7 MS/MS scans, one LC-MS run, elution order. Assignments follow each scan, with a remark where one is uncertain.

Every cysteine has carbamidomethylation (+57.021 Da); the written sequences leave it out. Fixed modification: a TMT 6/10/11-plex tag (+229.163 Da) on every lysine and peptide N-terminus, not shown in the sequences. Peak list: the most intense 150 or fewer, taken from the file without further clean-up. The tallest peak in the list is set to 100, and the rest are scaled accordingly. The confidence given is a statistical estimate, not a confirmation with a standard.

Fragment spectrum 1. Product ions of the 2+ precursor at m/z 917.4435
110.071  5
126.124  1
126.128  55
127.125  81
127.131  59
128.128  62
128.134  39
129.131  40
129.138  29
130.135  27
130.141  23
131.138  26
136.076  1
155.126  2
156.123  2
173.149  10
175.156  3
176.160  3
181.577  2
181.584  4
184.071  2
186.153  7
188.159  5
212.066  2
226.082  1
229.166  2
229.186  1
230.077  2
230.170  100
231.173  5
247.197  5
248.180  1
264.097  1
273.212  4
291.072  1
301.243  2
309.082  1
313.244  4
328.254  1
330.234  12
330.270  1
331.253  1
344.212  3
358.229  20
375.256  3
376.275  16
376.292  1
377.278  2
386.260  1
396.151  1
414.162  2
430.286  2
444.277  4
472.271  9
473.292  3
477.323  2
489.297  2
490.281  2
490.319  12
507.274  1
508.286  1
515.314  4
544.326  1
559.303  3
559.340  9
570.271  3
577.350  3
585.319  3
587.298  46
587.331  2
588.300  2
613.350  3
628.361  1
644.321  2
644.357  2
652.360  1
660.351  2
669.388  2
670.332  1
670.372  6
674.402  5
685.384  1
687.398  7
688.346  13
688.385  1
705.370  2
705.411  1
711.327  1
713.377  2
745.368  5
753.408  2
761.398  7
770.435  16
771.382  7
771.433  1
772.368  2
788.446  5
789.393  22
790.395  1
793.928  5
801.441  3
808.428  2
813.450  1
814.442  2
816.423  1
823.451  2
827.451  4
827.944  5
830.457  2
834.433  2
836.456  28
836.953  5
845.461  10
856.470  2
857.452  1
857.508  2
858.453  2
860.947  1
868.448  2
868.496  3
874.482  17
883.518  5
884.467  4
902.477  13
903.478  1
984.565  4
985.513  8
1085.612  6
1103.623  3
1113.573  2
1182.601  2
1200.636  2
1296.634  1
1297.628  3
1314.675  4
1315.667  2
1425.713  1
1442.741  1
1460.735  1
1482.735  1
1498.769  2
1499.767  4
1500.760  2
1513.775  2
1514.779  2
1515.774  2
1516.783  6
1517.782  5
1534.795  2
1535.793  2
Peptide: QNDTTIM[Oxidation]QS[Phospho]NK, probability 0.99
Interpreted peaks:
126.12	tag reporter
126.13	tag reporter
127.13	tag reporter
127.13	tag reporter
128.13	tag reporter
128.13	tag reporter
129.13	tag reporter
129.14	tag reporter
130.14	tag reporter
130.14	tag reporter
131.14	tag reporter
230.17	whole tag
231.17	whole tag isotope
330.23	a1
358.23	b1
376.28	y1
377.28	y1 isotope
444.28	a2
472.27	b2
473.29	y2-NH3
490.32	y2
559.30	a3
559.34	y3-H3PO4
570.27	b3-NH3
587.30	b3
588.30	b3 isotope
660.35	a4
670.33	b4-H2O
687.40	y4-H3PO4
688.35	b4
761.40	a5
771.38	b5-H2O
772.37	b5-NH3
789.39	b5
790.40	b5 isotope
834.43	y5-H3PO4
868.45	parent-H3PO4^2+
874.48	a6
884.47	b6-H2O
902.48	b6
903.48	b6 isotope
985.51	b7-CH4SO
1113.57	b8-CH4SO

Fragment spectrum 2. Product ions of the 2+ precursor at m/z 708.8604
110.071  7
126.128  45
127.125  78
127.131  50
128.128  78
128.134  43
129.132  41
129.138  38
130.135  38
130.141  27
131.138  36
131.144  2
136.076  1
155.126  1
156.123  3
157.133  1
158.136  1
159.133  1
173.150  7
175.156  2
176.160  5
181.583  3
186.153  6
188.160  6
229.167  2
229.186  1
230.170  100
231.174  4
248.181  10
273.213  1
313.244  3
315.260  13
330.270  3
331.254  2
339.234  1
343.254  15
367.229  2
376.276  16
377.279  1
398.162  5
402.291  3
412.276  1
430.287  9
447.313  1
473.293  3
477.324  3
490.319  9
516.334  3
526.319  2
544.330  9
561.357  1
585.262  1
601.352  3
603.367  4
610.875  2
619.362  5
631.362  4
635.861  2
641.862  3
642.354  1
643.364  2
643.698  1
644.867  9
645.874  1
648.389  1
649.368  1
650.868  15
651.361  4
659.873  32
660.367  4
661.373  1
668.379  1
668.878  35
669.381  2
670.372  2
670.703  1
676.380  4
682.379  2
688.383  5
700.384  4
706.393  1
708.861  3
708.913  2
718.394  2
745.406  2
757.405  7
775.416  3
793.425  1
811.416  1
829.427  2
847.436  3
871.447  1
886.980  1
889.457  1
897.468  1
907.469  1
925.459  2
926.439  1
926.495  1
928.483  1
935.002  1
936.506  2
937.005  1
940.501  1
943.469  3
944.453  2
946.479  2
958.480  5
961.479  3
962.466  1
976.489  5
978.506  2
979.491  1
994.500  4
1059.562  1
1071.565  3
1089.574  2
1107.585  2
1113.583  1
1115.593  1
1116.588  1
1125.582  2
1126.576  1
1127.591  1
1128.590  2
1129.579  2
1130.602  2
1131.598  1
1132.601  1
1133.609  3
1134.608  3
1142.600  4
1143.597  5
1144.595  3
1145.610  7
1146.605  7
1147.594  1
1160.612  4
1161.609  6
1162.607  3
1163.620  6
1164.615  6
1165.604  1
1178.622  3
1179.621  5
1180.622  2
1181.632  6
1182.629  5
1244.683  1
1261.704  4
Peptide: LSNSS[Phospho]ENK, probability 0.95
Interpreted peaks:
126.13	tag reporter
127.13	tag reporter
127.13	tag reporter
128.13	tag reporter
128.13	tag reporter
129.13	tag reporter
129.14	tag reporter
130.14	tag reporter
130.14	tag reporter
131.14	tag reporter
131.14	tag reporter
230.17	whole tag
231.17	whole tag isotope
315.26	a1
343.25	b1
376.28	y1
377.28	y1 isotope
402.29	a2
412.28	b2-H2O
430.29	b2
473.29	y2-NH3
490.32	y2
516.33	a3
526.32	b3-H2O
544.33	b3
601.35	y3-H2O
603.37	a4
619.36	y3
631.36	b4
659.87	parent-H3PO4^2+
688.38	y4-H3PO4
700.38	b5-H3PO4
708.86	parent^2+
775.42	y5-H3PO4
829.43	b6-H3PO4
889.46	y6-H3PO4
943.47	b7-H3PO4
976.49	y7-H3PO4

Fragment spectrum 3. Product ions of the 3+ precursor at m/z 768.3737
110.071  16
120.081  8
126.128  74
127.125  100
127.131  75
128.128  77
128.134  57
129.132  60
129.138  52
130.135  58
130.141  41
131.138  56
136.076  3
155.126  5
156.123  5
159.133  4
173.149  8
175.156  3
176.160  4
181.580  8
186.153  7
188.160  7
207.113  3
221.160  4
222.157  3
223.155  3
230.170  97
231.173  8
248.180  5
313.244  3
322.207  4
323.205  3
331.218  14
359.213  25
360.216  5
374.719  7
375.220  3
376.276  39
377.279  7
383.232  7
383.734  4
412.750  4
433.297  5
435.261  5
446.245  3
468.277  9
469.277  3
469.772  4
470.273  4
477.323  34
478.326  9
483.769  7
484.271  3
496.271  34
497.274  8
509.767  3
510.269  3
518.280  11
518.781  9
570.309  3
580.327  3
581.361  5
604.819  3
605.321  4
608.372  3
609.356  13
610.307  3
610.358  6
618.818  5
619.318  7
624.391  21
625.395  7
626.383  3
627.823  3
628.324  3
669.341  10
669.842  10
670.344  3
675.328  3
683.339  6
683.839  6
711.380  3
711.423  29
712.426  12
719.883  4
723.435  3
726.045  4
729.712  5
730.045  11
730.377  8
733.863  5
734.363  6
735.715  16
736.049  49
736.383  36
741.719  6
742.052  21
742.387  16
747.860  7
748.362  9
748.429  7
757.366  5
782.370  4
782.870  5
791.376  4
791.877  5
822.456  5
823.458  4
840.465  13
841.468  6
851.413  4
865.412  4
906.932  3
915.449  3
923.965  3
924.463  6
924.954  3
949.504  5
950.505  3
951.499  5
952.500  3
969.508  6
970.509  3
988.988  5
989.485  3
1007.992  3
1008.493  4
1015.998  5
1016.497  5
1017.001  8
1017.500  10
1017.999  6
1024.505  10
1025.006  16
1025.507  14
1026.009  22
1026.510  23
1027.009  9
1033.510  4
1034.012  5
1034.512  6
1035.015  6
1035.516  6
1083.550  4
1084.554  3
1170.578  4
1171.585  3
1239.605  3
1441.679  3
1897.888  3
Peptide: EHIRSNS[Phospho]SNEESFTK, probability 0.95
Interpreted peaks:
110.07	Imm-H
120.08	Imm-F
126.13	tag reporter
127.13	tag reporter
127.13	tag reporter
128.13	tag reporter
128.13	tag reporter
129.13	tag reporter
129.14	tag reporter
130.14	tag reporter
130.14	tag reporter
131.14	tag reporter
230.17	whole tag
231.17	whole tag isotope
331.22	a1
359.21	b1
360.22	b1 isotope
374.72	b4-NH3^2+
375.22	b4-NH3^2+ isotope
376.28	y1
377.28	y1 isotope
383.23	b4^2+
383.73	b4^2+ isotope
468.28	a2
469.28	a2 isotope
477.32	y2
478.33	y2 isotope
483.77	b6^2+
484.27	b6^2+ isotope
496.27	b2
497.27	b2 isotope
518.28	b7-H3PO4^2+
518.78	b7-H3PO4^2+ isotope
581.36	a3
609.36	b3
610.36	b3 isotope
618.82	b9-H3PO4^2+
619.32	b9-H3PO4^2+ isotope
624.39	y3
625.40	y3 isotope
683.34	b10-H3PO4^2+
683.84	b10-H3PO4^2+ isotope
711.42	y4
712.43	y4 isotope
735.72	parent-H3PO4^3+
747.86	b11-H3PO4^2+
748.36	b11-H3PO4^2+ isotope
748.43	b4-NH3
791.38	b12-H3PO4^2+
791.88	b12-H3PO4^2+ isotope
822.46	y5-H2O
823.46	y5-H2O isotope
840.47	y5
841.47	y5 isotope
923.97	y14-H3PO4^2+
924.46	y14-H3PO4^2+ isotope
949.50	b6-NH3
950.51	b6-NH3 isotope
951.50	y6-H2O
952.50	y6-H2O isotope
969.51	y6
970.51	y6 isotope
1083.55	y7
1084.55	y7 isotope
1170.58	y8
1171.59	y8 isotope
1239.61	y9-H3PO4

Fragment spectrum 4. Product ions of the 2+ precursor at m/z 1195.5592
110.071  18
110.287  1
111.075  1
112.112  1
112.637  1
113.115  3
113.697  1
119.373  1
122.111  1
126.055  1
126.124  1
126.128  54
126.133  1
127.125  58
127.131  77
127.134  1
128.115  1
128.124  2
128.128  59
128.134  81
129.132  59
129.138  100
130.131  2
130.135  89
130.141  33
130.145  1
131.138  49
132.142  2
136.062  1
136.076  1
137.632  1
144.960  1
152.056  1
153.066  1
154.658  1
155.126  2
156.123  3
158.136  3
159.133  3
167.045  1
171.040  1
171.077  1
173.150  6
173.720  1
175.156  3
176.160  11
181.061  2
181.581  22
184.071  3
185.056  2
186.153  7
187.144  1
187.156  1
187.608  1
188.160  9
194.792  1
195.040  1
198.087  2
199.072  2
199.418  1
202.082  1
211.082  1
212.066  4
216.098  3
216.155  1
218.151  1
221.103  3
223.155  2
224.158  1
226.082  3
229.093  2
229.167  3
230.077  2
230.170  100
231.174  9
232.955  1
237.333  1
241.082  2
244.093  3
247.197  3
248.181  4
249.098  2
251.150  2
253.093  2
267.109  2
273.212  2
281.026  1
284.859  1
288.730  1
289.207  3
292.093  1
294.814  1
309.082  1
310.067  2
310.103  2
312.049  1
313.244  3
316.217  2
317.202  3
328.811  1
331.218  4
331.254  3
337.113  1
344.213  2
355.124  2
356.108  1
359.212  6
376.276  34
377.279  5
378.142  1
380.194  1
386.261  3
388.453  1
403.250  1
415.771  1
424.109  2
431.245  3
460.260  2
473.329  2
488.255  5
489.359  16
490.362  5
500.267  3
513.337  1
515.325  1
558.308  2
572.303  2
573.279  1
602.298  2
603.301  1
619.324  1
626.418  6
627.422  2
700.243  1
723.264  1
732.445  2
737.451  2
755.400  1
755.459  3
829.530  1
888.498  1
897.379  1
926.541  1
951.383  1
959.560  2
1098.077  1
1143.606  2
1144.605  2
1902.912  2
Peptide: EENKS[Phospho]DYS[Phospho]SNEIK, probability 0.30; else EENKS[Phospho]DYSS[Phospho]NEIK, probability 0.25; else EENKS[Phospho]DY[Phospho]SSNEIK, probability 0.20; else EENKSDY[Phospho]S[Phospho]SNEIK, probability 0.15
The peaks do not settle the modification site.
Interpreted peaks for the leading candidate:
126.12	tag reporter
126.13	tag reporter
126.13	tag reporter
127.13	tag reporter
127.13	tag reporter
127.13	tag reporter
128.12	tag reporter
128.13	tag reporter
128.13	tag reporter
129.13	tag reporter
129.14	tag reporter
130.13	tag reporter
130.14	tag reporter
130.14	tag reporter
130.15	tag reporter
131.14	tag reporter
132.14	tag reporter isotope
136.08	Imm-Y
230.17	whole tag
231.17	whole tag isotope
331.22	a1
359.21	b1
376.28	y1
377.28	y1 isotope
460.26	a2
488.26	b2
489.36	y2
490.36	y2 isotope
572.30	b6-H3PO4^2+
602.30	b3
603.30	b3 isotope
732.45	y4
888.50	y6-H3PO4
951.38	b11^2+
959.56	b4
1143.61	b6-H3PO4
1144.61	b6-H3PO4 isotope

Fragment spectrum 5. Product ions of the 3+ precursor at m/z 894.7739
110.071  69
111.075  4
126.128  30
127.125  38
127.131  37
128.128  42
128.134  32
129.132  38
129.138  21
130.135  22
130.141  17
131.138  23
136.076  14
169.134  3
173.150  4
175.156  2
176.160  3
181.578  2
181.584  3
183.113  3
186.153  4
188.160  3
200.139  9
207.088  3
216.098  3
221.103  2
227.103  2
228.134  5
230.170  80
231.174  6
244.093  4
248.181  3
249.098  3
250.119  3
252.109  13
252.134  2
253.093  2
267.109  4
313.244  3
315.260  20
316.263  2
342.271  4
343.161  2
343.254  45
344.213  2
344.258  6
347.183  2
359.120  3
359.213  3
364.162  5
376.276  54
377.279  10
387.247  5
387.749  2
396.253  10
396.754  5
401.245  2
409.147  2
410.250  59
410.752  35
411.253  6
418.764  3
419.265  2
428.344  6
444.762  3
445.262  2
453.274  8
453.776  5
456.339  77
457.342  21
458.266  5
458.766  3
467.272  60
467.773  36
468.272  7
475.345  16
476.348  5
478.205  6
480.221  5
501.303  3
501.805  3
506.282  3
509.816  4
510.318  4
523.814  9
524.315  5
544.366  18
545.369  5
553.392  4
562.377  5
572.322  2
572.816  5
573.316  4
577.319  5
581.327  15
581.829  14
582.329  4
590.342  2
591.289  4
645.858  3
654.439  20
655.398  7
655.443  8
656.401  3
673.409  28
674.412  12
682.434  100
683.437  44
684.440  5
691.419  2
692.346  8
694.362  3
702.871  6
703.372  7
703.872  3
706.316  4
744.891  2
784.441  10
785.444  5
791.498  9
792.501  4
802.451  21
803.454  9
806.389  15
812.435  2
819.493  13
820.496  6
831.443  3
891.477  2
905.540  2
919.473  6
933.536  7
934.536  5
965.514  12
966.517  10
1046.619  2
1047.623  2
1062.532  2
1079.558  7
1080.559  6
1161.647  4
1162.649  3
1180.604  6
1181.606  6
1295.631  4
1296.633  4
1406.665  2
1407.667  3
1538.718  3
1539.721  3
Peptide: ILPEHNIDQDTNYEES[Phospho]VK, probability 0.98
Interpreted peaks:
110.07	Imm-H
111.08	Imm-H isotope
126.13	tag reporter
127.13	tag reporter
127.13	tag reporter
128.13	tag reporter
128.13	tag reporter
129.13	tag reporter
129.14	tag reporter
130.14	tag reporter
130.14	tag reporter
131.14	tag reporter
136.08	Imm-Y
200.14	internal NI-CO
216.10	internal TN
227.10	internal PE
228.13	internal NI
230.17	whole tag
231.17	whole tag isotope
244.09	internal DQ
249.10	internal EH-H2O
252.11	internal HN
267.11	internal EH
315.26	a1
316.26	a1 isotope
343.16	internal NID
343.25	b1
344.26	b1 isotope
359.12	internal DQD
364.16	internal PEH
376.28	y1
377.28	y1 isotope
401.25	b5-H2O^2+
410.25	b5^2+
410.75	b5^2+ isotope
411.25	b5^2+ 2nd isotope
428.34	a2
456.34	b2
457.34	b2 isotope
458.27	b6-H2O^2+
458.77	b6-H2O^2+ isotope
467.27	b6^2+
467.77	b6^2+ isotope
468.27	b6^2+ 2nd isotope
475.35	y2
476.35	y2 isotope
478.21	internal PEHN
480.22	internal HNID
523.81	b7^2+
524.32	b7^2+ isotope
544.37	y3-H3PO4
545.37	y3-H3PO4 isotope
553.39	b3
572.32	b8-H2O^2+
572.82	b8-NH3^2+
573.32	b8-NH3^2+ isotope
581.33	b8^2+
581.83	b8^2+ isotope
582.33	b8^2+ 2nd isotope
591.29	internal PEHNI
654.44	a4
655.44	a4 isotope
673.41	y4-H3PO4
674.41	y4-H3PO4 isotope
682.43	b4
683.44	b4 isotope
684.44	b4 2nd isotope
694.36	b10-NH3^2+
702.87	b10^2+
703.37	b10^2+ isotope
703.87	b10^2+ 2nd isotope
706.32	internal PEHNID
791.50	a5
792.50	a5 isotope
802.45	y5-H3PO4
803.45	y5-H3PO4 isotope
819.49	b5
820.50	b5 isotope
905.54	a6
933.54	b6
934.54	b6 isotope
965.51	y6-H3PO4
966.52	y6-H3PO4 isotope
1046.62	b7
1047.62	b7 isotope
1079.56	y7-H3PO4
1080.56	y7-H3PO4 isotope
1161.65	b8
1162.65	b8 isotope
1180.60	y8-H3PO4
1181.61	y8-H3PO4 isotope
1295.63	y9-H3PO4
1296.63	y9-H3PO4 isotope
1538.72	y11-H3PO4
1539.72	y11-H3PO4 isotope

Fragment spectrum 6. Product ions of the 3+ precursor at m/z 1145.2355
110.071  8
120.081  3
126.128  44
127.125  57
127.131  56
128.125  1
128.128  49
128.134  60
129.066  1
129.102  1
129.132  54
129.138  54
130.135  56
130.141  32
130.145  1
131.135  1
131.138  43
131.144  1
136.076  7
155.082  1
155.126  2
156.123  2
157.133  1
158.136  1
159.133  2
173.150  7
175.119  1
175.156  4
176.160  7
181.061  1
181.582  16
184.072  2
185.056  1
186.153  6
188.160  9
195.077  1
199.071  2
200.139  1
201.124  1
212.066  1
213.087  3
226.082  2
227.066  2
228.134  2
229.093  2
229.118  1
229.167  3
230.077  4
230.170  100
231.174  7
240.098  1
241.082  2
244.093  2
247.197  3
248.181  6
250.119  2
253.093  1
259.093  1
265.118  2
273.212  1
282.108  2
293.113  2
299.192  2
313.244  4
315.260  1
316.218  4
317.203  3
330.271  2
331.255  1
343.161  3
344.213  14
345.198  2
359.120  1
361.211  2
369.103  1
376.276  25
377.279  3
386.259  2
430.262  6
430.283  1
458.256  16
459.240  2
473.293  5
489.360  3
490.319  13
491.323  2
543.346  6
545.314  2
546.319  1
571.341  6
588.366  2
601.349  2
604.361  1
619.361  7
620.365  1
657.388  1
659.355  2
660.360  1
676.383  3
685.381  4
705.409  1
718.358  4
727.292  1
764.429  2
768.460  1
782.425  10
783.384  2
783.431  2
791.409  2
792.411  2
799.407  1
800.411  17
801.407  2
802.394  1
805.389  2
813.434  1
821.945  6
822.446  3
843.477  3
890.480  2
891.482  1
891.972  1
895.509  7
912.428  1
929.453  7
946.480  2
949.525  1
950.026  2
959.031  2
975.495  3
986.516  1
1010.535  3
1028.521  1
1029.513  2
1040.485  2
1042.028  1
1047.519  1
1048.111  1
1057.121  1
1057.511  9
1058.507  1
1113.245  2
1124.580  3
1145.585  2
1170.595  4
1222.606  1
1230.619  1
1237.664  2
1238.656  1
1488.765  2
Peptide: NNINDEQIKNGTTS[Phospho]EINDIYENK, probability 0.45; else NNINDEQIKNGTT[Phospho]SEINDIYENK, probability 0.25; else NNINDEQIKNGT[Phospho]TSEINDIYENK, probability 0.25
The peaks do not settle the modification site.
Interpreted peaks for the leading candidate:
126.13	tag reporter
127.13	tag reporter
127.13	tag reporter
128.13	tag reporter
128.13	tag reporter
128.13	tag reporter
129.13	tag reporter
129.14	tag reporter
130.14	tag reporter
130.14	tag reporter
130.15	tag reporter
131.14	tag reporter
131.14	tag reporter
131.14	tag reporter
136.08	Imm-Y
230.17	whole tag
231.17	whole tag isotope
316.22	a1
343.16	internal IND
344.21	b1
359.12	internal NDE
376.28	y1
377.28	y1 isotope
430.26	a2
458.26	b2
473.29	y2-NH3
490.32	y2
491.32	y2 isotope
543.35	a3
571.34	b3
601.35	y3-H2O
619.36	y3
620.37	y3 isotope
657.39	a4
685.38	b4
764.43	b9^2+
782.43	y4
783.38	b5-NH3
783.43	y4 isotope
800.41	b5
801.41	b5 isotope
891.97	b12-NH3^2+
895.51	y5
912.43	b6-NH3
929.45	b6
1010.54	y6
1029.51	a7
1040.49	b7-NH3
1057.51	b7
1058.51	b7 isotope
1124.58	y7
1170.60	b8
1237.66	y8

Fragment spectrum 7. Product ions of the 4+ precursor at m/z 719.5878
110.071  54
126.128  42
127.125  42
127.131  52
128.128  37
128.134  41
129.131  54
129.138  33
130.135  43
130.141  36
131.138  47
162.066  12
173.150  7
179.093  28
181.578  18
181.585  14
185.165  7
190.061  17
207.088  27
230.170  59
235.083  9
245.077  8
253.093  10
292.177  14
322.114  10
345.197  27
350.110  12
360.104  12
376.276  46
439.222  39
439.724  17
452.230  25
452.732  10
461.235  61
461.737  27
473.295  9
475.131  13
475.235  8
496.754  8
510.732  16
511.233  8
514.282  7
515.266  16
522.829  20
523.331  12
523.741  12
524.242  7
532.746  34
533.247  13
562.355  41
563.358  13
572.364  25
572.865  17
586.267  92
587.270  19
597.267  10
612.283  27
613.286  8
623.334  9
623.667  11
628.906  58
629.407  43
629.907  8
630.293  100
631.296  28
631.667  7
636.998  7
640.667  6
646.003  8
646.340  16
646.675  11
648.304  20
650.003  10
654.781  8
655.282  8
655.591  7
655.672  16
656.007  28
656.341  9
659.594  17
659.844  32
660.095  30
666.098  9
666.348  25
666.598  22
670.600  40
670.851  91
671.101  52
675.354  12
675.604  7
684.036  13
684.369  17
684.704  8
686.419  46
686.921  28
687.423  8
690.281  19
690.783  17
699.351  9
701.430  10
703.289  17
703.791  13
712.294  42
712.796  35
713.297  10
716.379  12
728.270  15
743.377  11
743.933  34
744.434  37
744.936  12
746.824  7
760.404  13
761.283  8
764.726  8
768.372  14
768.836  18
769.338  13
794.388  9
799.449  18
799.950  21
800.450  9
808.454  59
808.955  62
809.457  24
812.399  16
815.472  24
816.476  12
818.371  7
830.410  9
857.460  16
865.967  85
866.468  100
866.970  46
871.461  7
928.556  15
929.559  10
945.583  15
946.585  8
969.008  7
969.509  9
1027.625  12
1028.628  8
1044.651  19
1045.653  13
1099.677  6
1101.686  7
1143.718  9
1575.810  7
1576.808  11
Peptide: DTS[Phospho]DIS[Phospho]HDEDDLVVINRWK, probability 0.65; else DT[Phospho]SDIS[Phospho]HDEDDLVVINRWK, probability 0.35
The peaks do not settle the modification site.
Interpreted peaks for the leading candidate:
110.07	Imm-H
126.13	tag reporter
127.13	tag reporter
127.13	tag reporter
128.13	tag reporter
128.13	tag reporter
129.13	tag reporter
129.14	tag reporter
130.14	tag reporter
130.14	tag reporter
131.14	tag reporter
230.17	whole tag
345.20	b1
360.10	internal DED
376.28	y1
473.30	y5^2+
475.13	internal DEDD
515.27	b3-H3PO4
522.83	y6^2+
523.33	y6^2+ isotope
562.36	y2
563.36	y2 isotope
572.36	y7^2+
572.87	y7^2+ isotope
623.33	y13^3+
623.67	y13^3+ isotope
628.91	y8^2+
629.41	y8^2+ isotope
629.91	y8^2+ 2nd isotope
630.29	b4-H3PO4
631.30	b4-H3PO4 isotope
686.42	y9^2+
686.92	y9^2+ isotope
687.42	y9^2+ 2nd isotope
701.43	y3-NH3
728.27	b4
743.38	b5-H3PO4
743.93	y10^2+
744.43	y10^2+ isotope
744.94	y10^2+ 2nd isotope
761.28	b11-H3PO4^2+
799.45	y11-H2O^2+
799.95	y11-H2O^2+ isotope
800.45	y11-H2O^2+ 2nd isotope
808.45	y11^2+
808.96	y11^2+ isotope
809.46	y11^2+ 2nd isotope
815.47	y4-NH3
816.48	y4-NH3 isotope
857.46	y12-NH3^2+
865.97	y12^2+
866.47	y12^2+ isotope
866.97	y12^2+ 2nd isotope
928.56	y5-NH3
929.56	y5-NH3 isotope
945.58	y5
946.59	y5 isotope
969.01	y14-H3PO4^2+
969.51	y14-H3PO4^2+ isotope
1027.63	y6-NH3
1028.63	y6-NH3 isotope
1044.65	y6
1045.65	y6 isotope
1143.72	y7

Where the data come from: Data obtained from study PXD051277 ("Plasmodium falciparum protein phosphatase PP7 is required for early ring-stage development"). The sample is from Plasmodium falciparum 3D7. Recorded for this sample: strain: 3D7 DiCre PP7-HA:loxP; material: schizonts (saponin-lysed parasite pellet); medium: RPMI 1640 with Albumax II in human erythrocytes; extract: SMOAC phosphopeptide enrichment, basic reversed-phase fractionation; tmt channels: vehicle (DMSO) vs rapamycin-induced PP7 disruption, 5 each; fraction: fraction 4. Protease for the digest: trypsin. Instrument: Orbitrap Eclipse (fragmentation by HCD).